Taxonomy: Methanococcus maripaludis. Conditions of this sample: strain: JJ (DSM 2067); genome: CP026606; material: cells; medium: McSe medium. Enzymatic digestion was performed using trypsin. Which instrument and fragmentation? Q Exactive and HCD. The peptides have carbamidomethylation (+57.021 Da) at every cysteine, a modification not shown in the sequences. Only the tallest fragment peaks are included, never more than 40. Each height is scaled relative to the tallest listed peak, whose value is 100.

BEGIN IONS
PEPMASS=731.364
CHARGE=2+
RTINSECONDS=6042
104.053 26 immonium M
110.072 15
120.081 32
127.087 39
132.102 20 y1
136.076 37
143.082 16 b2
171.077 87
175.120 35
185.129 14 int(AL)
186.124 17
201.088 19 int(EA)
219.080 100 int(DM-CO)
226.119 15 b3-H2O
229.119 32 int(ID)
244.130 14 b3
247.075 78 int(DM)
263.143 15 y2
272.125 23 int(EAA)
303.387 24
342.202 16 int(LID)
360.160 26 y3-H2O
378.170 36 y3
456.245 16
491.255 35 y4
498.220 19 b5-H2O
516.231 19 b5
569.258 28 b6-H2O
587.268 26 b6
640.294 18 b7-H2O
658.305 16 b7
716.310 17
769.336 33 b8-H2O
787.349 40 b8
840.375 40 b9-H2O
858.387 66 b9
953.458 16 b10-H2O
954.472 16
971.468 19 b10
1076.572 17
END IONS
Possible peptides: {"AATE[Methyl]EAAEALIDML": 0.45, "AATEE[Methyl]AAEALIDML": 0.45}
The fragments leave the site open.
Measured neutral mass: 1460.713 Da